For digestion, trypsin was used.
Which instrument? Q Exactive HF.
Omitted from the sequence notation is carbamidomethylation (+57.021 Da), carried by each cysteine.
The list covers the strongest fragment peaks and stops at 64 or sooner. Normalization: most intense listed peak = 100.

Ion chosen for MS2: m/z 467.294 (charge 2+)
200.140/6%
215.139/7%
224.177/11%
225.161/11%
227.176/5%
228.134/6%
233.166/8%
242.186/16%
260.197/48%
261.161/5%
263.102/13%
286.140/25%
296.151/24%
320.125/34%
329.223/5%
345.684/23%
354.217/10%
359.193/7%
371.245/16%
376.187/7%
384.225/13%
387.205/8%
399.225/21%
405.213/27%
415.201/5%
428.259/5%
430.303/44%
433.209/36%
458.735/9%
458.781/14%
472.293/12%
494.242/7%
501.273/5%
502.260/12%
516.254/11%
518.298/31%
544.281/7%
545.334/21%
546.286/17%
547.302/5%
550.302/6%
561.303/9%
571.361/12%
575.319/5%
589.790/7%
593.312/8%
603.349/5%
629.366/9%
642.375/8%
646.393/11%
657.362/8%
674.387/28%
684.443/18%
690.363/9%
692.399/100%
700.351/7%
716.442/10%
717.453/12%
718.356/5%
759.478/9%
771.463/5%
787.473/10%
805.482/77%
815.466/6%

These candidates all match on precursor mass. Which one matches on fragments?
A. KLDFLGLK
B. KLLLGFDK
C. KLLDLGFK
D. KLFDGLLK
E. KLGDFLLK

The peptide is KLFDGLLK (D).

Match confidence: 0.99
Explained peaks: 224.18 -> b2-H2O, 225.16 -> b2-NH3, 227.18 -> internal-LL, 233.17 -> internal-LF-CO, 242.19 -> b2, 260.20 -> y2, 261.16 -> internal-LF, 263.10 -> internal-FD, 286.14 -> internal-DGL, 320.13 -> internal-FDG, 371.25 -> b3-H2O, 376.19 -> internal-LFD, 399.23 -> internal-DGLL, 430.30 -> y4, 433.21 -> internal-LFDG, 458.78 -> parent-NH3++, 544.28 -> b5-NH3, 545.33 -> y5, 561.30 -> b5, 646.39 -> a6, 657.36 -> b6-NH3, 674.39 -> b6, 692.40 -> y6, 759.48 -> a7, 787.47 -> b7, 805.48 -> y7